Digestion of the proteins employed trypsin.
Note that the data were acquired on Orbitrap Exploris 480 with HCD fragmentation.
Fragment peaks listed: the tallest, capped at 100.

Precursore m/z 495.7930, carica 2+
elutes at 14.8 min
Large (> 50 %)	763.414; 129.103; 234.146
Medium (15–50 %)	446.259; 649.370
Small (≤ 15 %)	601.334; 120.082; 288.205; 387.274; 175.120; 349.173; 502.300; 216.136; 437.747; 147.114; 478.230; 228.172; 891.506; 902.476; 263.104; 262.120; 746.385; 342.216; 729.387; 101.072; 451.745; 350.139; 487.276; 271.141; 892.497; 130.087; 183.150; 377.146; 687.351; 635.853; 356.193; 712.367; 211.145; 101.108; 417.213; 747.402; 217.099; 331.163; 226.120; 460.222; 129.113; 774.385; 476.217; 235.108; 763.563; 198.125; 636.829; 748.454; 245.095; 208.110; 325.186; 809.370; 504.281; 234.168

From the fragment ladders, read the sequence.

Neutral precursor mass: 989.571 Da, from m/z 495.7930 at charge 2+.

y fragments, read from the C-terminus, starting with one water and one proton (19.018):
y1 175.120: +156.102 = R
y2 288.205: +113.085 = L/I
y3 387.274: +99.069 = V
y4 502.300: +115.026 = D
y5 649.370: +147.070 = F
y6 763.414: +114.044 = N
y7 891.506: +128.092 = K
How far from the last y ion to MH+? 99.07 = V

b ladder, read from the N-terminal end, beginning with a proton (1.007):
b2 228.172: +227.165 = possibly K + V
b3 342.216: +114.044 = N

Calculated mass 989.566 Da; matched peptide VKNFDVIR. Telling L from I takes more than these masses.

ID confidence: near certain
Peak annotations:
101.11: K immonium
120.08: F immonium
129.11: R immonium
175.12: y1
211.15: b2-NH3
228.17: b2
235.11: int. FD-CO
262.12: int. NF
263.10: int. FD
288.21: y2
325.19: y5 2+
342.22: b3
377.15: int. NFD
387.27: y3
437.75: y7-NH3 2+
446.26: y7 2+
476.22: int. NFDV
487.28: parent-NH3 2+
502.30: y4
649.37: y5
746.39: y6-NH3
763.41: y6
891.51: y7